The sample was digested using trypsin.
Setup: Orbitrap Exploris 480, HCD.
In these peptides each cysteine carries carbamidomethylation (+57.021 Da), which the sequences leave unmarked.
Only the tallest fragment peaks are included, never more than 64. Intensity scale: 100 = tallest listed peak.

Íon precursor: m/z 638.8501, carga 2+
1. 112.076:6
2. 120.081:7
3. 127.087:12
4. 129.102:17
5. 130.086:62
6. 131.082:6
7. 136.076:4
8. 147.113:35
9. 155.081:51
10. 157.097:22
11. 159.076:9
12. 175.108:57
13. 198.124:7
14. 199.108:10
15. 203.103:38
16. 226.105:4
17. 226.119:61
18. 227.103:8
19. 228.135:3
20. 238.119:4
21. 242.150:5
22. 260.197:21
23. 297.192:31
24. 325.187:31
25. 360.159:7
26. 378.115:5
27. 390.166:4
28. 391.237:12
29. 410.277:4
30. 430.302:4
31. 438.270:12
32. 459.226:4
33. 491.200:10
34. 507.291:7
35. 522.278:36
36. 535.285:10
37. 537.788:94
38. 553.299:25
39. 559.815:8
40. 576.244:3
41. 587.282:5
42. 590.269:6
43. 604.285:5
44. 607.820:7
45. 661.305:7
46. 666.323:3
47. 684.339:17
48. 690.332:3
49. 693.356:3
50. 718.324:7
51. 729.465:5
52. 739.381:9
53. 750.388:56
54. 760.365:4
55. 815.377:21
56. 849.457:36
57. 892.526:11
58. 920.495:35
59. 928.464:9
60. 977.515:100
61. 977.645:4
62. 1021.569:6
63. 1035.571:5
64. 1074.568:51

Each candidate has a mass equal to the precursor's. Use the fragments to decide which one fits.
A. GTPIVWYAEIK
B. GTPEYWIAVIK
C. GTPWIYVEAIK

GTPEYWIAVIK, listed as B.

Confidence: secure, 99%
Interpreted peaks:
- 147.11: y1
- 260.20: y2
- 430.30: y4
- 729.47: y6
- 892.53: y7
- 1021.57: y8
- 559.82: y9^2
- 159.08: b2
- 129.10: y1-18
- 130.09: y1-17
- 238.12: b3-18
- 131.08: a2
- 228.14: a3
- 136.08: Imm-Y